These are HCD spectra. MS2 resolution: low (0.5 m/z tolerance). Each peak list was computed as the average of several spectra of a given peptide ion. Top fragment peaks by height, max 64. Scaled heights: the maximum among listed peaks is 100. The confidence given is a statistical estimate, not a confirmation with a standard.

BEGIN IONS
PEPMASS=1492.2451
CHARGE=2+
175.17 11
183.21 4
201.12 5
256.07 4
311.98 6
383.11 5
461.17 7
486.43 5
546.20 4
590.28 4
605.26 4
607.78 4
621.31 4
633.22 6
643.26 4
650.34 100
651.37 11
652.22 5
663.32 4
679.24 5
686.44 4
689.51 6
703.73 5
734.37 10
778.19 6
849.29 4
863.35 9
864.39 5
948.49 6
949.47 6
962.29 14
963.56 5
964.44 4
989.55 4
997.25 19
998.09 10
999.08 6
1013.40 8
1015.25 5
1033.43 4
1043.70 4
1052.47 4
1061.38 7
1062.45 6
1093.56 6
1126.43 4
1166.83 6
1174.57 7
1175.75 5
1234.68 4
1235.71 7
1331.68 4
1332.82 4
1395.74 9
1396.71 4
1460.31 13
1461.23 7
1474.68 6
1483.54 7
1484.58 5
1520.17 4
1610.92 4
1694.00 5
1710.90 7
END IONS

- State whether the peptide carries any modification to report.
  Yes. Modification entry: oxidation on M20.

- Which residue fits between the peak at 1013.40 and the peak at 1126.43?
  Between the peaks lies a gap of 113.03, matching leucine or isoleucine (L/I), for which the residue mass is 113.08.

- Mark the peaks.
  175.17 y1, 311.98 y2, 383.11 y3, 650.34 y6, 1013.40 y9, 1126.43 y10, 1395.74 y13, 1710.90 y16, 1235.71 y23(2+), 256.07 b3, 734.37 b7, 863.35 b8, 962.29 b9, 1174.57 b11, 1474.68 b14, 633.22 y6-NH3, 1033.43 a10, 651.37 y6+i, 864.39 b8+i, 1175.75 b11+i, 1396.71 y13+i

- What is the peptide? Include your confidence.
  ALAEEGYEVVLVNSNPATIM[Oxidation]TDPGLAHR
Match probability: 99%
Not ruled out: none in contention

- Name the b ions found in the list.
  b3, b7, b8, b9, b11 and b14.